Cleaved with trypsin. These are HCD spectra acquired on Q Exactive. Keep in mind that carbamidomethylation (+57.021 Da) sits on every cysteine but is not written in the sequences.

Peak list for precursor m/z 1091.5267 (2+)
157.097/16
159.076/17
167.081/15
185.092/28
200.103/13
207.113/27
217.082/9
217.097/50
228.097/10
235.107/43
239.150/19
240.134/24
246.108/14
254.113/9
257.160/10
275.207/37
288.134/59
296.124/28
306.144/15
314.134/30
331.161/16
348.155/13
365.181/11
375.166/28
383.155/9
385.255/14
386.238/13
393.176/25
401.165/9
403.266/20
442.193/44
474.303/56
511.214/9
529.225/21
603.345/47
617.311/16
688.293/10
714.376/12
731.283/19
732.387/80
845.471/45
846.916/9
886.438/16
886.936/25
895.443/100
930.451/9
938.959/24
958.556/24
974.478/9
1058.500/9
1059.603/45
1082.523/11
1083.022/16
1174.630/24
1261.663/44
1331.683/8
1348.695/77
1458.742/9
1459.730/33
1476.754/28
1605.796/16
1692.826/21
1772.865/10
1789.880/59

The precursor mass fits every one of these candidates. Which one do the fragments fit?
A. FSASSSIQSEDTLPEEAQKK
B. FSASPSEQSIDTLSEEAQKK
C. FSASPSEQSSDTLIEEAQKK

Option C. Matched b and y ions: 12 for A, 18 for B and 22 for C.

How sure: 0.99
Labelled peaks: 895.443: y16^2, 732.387: y6, 1348.695: y12, 1789.880: y16, 288.134: b3-18, 474.303: y4, 217.097: b2-18, 603.345: y5, 1059.603: y9, 845.471: y7, 1261.663: y11, 442.193: internal PSEQ, 235.107: b2, 275.207: y2, 1459.730: y13-17, 314.134: internal PSE, 296.124: internal PSE-18, 375.166: b4-18, 1476.754: y13, 185.092: internal SP, 207.113: a2, 393.176: b4, 886.936: y16-17^2, 938.959: y17^2, 958.556: y8, 1174.630: y10, 529.225: internal PSEQS, 1692.826: y15, 403.266: y3, 159.076: internal SA, 1605.796: y14, 886.438: y16-18^2, 1083.022: p-17^2, 157.097: internal SP-28, 167.081: internal SP-18, 306.144: b3, 385.255: y3-18, 246.108: internal SAS, 386.238: y3-17, 200.103: internal AQ, 714.376: y6-18, 365.181: a4, 1082.523: p-18^2, 688.293: b7-18, 228.097: internal SAS-18, 257.160: internal QK, 1772.865: y16-17, 930.451: y17-17^2, 1458.742: y13-18, 974.478: y18^2, 846.916: y15^2, 217.082: internal SE, 401.165: internal SPSE